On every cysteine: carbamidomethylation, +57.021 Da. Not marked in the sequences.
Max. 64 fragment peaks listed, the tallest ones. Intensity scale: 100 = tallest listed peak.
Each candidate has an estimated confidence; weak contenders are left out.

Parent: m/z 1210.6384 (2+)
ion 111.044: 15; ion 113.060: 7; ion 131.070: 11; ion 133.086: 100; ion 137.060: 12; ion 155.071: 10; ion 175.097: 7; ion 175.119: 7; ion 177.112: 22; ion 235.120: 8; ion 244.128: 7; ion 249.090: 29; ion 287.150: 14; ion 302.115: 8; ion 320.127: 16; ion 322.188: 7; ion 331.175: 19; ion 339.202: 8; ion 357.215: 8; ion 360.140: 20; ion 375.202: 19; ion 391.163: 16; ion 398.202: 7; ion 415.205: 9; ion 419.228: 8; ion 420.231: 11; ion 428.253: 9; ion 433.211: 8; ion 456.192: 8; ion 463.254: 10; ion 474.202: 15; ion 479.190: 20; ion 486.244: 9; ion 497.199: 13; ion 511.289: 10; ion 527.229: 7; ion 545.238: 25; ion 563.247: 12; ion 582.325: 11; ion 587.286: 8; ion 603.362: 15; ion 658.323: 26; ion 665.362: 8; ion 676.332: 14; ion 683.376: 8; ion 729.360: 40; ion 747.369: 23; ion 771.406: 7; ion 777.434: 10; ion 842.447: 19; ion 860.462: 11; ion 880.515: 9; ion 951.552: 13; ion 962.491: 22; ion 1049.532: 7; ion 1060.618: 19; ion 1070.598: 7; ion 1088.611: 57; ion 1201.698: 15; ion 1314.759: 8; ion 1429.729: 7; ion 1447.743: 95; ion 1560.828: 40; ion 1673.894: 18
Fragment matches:
  235.120 int. HP
  244.128 int. TAA
  249.090 b2
  302.115 b3-H2O
  320.127 b3
  322.188 int. LAH
  357.215 int. ATAL
  360.140 y3
  391.163 b4
  474.202 b5-H2O
  479.190 y4-H2O
  497.199 y4
  545.238 b6-H2O
  563.247 b6
  603.362 int. PALLAH
  658.323 b7-H2O
  676.332 b7
  683.376 b8-CH4SO
  729.360 b8-H2O
  747.369 b8
  842.447 b9-H2O
  860.462 b9
  962.491 y9
  1049.532 y10
  1070.598 b11
  1429.729 y14-H2O
  1447.743 y14
  1560.828 y15
Peptide: M(+15.99)TAATALAILPTLSSPALLAHPED (99%)
Molecular formula: C107H178N26O35S | Share of listed intensity explained: 50% | Cleavages seen: 13 of 23 | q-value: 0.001 | Precursor neutral mass: 2419.262 Da

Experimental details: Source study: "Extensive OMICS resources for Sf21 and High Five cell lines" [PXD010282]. The study's record names Spodoptera frugiperda and Trichoplusia ni. Recorded for this sample: strain: Sf21; material: cells; extract: tryptic peptides, high pH reversed-phase prefractionated; method: MaxQuant Andromeda peak list, HCD FTMS. Proteins were subjected to digestion with trypsin. Note that fragments of known charge are reported as if singly charged.